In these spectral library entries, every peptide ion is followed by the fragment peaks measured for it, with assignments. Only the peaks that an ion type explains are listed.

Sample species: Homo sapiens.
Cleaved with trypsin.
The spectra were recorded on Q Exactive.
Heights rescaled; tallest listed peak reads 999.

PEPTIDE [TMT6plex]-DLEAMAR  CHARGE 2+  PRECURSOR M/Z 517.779
112.09 [163] = imm R-NH3
157.11 [36] = y1-H2O
158.09 [404] = y1-NH3
175.09 [61] = internal AM-CO
175.12 [999] = y1
201.09 [50] = internal EA
203.08 [104] = internal AM
215.14 [38] = internal LE-CO
229.13 [186] = y2-NH3
230.17 [581] = tag ion
243.13 [81] = internal LE
246.16 [89] = y2
274.12 [25] = internal AMA
314.17 [133] = internal LEA
345.20 [420] = b1
360.17 [91] = y3-NH3
377.20 [23] = y3
430.29 [98] = a2
431.21 [31] = y4-NH3
448.23 [275] = y4
458.28 [213] = b2
559.33 [162] = a3
577.28 [62] = y5
587.32 [964] = b3
630.36 [566] = a4
658.36 [763] = b4
673.33 [30] = y6-NH3
690.36 [514] = y6
761.40 [79] = a5
789.40 [166] = b5
Chance of being right: 99%

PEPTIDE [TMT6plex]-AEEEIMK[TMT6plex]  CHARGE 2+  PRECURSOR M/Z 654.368
230.17 [999] = tag ion
273.21 [161] = a1
301.21 [180] = b1
372.18 [27] = internal EEI
376.28 [277] = y1
388.13 [34] = internal EEE
402.25 [108] = a2
430.25 [187] = b2
507.32 [242] = y2
531.30 [100] = a3
559.29 [200] = b3
620.40 [106] = y3
660.34 [159] = a4
688.33 [568] = b4
749.44 [57] = y4
773.42 [111] = a5
801.42 [227] = b5
878.48 [55] = y5
904.46 [21] = a6
932.46 [74] = b6
989.51 [18] = y6-H2O
1007.53 [52] = y6
Chance of being right: 99%

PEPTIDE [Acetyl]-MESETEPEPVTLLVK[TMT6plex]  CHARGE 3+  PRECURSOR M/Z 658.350
146.06 [370] = a1
174.06 [435] = b1
230.17 [269] = tag ion
280.16 [355] = internal PVT-H2O
298.18 [218] = internal PVT
303.10 [216] = b2
324.15 [121] = internal PEP
372.12 [165] = b3-H2O
376.27 [999] = y1
390.13 [100] = b3
411.26 [97] = internal PVTL
423.22 [63] = internal PEPV
475.34 [974] = y2
524.27 [61] = internal PEPVT
588.43 [688] = y3
701.51 [200] = y4
802.55 [260] = y5
998.68 [101] = y7
Chance of being right: 99%

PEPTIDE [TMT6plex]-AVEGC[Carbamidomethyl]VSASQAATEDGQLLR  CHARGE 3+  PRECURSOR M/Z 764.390
112.09 [39] = imm R-NH3
133.04 [204] = imm C(cam)
141.07 [33] = internal SA-H2O
155.08 [51] = internal AT-H2O
158.09 [95] = y1-NH3
159.08 [143] = internal SA
169.10 [105] = internal VS-H2O
173.09 [33] = internal AT
175.12 [475] = y1
186.09 [164] = internal GQ
187.11 [59] = internal VS
199.18 [45] = internal LL-CO
203.10 [40] = internal TE-CO
213.09 [55] = internal TE-H2O
216.10 [182] = internal SQ
227.17 [32] = internal LL
230.17 [340] = tag ion
231.10 [34] = internal TE
245.08 [32] = internal ED
269.12 [49] = internal ASQ-H2O
271.18 [75] = y2-NH3
273.21 [81] = a1
287.13 [78] = internal ASQ
288.20 [96] = y2
299.17 [75] = internal GQL
301.11 [87] = internal DGQ
301.21 [249] = b1
372.28 [86] = a2
384.26 [47] = y3-NH3
400.27 [398] = b2
401.28 [104] = y3
457.73 [81] = y8-NH3 2+
501.32 [49] = a3
529.32 [498] = b3
586.33 [193] = b4
701.39 [210] = y6
718.37 [416] = a5
728.36 [33] = b5-H2O
746.37 [999] = b5
812.43 [30] = y7-H2O
817.44 [113] = a6
830.43 [147] = y7
845.44 [270] = b6
904.48 [36] = a7
914.46 [207] = b7-H2O
931.48 [236] = y8
932.47 [249] = b7
984.51 [44] = y9-H2O
985.50 [64] = b8-H2O
1002.52 [277] = y9
1072.53 [55] = b9-H2O
1073.55 [183] = y10
1090.54 [43] = b9
1184.59 [53] = y11-NH3
1201.61 [34] = y11
1288.64 [42] = y12
1289.65 [45] = y12 iso1
Chance of being right: 99%

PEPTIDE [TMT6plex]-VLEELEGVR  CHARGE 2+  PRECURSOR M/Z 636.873
158.09 [243] = y1-NH3
175.12 [489] = y1
230.17 [999] = tag ion
301.24 [230] = a1
314.18 [39] = y3-NH3
329.24 [257] = b1
331.21 [265] = y3
372.18 [99] = internal LEE
442.32 [148] = b2
571.37 [190] = b3
573.34 [103] = y5
700.41 [496] = b4
813.49 [189] = b5
831.42 [53] = y7
942.53 [108] = b6
944.51 [138] = y8
999.55 [85] = b7
Chance of being right: 99%